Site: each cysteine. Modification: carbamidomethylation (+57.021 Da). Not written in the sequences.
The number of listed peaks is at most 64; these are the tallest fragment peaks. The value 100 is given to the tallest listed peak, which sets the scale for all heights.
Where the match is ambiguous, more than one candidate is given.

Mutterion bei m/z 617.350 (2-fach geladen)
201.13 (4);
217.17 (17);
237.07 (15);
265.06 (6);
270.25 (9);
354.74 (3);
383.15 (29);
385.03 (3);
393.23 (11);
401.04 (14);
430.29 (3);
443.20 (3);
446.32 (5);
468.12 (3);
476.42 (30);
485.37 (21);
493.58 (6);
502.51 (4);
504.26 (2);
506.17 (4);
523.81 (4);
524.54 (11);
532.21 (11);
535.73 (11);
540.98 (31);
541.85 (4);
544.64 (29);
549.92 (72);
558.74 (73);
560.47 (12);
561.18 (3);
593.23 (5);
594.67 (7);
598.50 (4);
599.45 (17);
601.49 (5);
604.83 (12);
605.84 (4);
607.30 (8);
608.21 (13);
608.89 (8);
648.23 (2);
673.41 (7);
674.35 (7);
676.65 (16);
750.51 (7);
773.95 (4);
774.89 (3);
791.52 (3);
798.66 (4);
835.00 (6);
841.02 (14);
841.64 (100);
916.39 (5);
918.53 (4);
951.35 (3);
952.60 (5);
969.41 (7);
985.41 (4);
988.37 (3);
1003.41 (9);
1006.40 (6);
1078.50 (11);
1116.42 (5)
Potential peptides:
  TYQPALNKSLV (prob. 99%)
Modifications: none
Calculated mass: 1232.6765 Da
Intensity explained: 51%
Backbone bonds with an ion: 8 of 10
Source protein: Lipoprotein, FMN-binding protein (lp_1070, F9UMN8)
Location: 249-259
Precursor neutral mass: 1232.685 Da
Peak assignments:
201.13 (4) "n/a";
217.17 (17) "n/a";
237.07 (15) "a2";
265.06 (6) "b2";
270.25 (9) "n/a";
354.74 (3) "n/a";
383.15 (29) "n/a";
385.03 (3) "n/a";
393.23 (11) "b3";
401.04 (14) "n/a";
430.29 (3) "n/a";
443.20 (3) "n/a";
446.32 (5) "y4";
468.12 (3) "n/a";
476.42 (30) "y9-H2O 2+";
485.37 (21) "y9 2+";
493.58 (6) "n/a";
502.51 (4) "n/a";
504.26 (2) "n/a";
506.17 (4) "n/a";
523.81 (4) "n/a";
524.54 (11) "n/a";
532.21 (11) "n/a";
535.73 (11) "n/a";
540.98 (31) "n/a";
541.85 (4) "n/a";
544.64 (29) "n/a";
549.92 (72) "b10-H2O 2+";
558.74 (73) "b10 2+";
560.47 (12) "y5";
561.18 (3) "b5";
593.23 (5) "n/a";
594.67 (7) "n/a";
598.50 (4) "n/a";
599.45 (17) "n/a";
601.49 (5) "n/a";
604.83 (12) "n/a";
605.84 (4) "n/a";
607.30 (8) "n/a";
608.21 (13) "p-H2O 2+";
608.89 (8) "n/a";
648.23 (2) "n/a";
673.41 (7) "y6";
674.35 (7) "n/a";
676.65 (16) "n/a";
750.51 (7) "n/a";
773.95 (4) "n/a";
774.89 (3) "n/a";
791.52 (3) "n/a";
798.66 (4) "n/a";
835.00 (6) "n/a";
841.02 (14) "n/a";
841.64 (100) "y8";
916.39 (5) "b8";
918.53 (4) "n/a";
951.35 (3) "n/a";
952.60 (5) "y9-NH3";
969.41 (7) "n/a";
985.41 (4) "b9-H2O";
988.37 (3) "n/a";
1003.41 (9) "b9";
1006.40 (6) "n/a";
1078.50 (11) "n/a";
1116.42 (5) "n/a"

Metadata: The sample is from Lactiplantibacillus plantarum WCFS1. Lactobacillus plantarum WCFS1 wild type and its lgt (prolipoprotein diacylglyceryl transferase) deletion mutant were compared by proteomics of culture supernatant proteins. The aim was to see how loss of lipoprotein acylation changes the secreted proteins, including release of lipoproteins. Culture supernatant proteins TCA-precipitated, SDS-PAGE, five gel slices per sample, in-gel trypsin digestion, C18 cleanup, nanoLC (EASY-nLC) on LTQ Orbitrap XL, label-free quantitation. Protease: trypsin. Which fragmentation method? CID. MS2 resolution: low (0.5 m/z tolerance).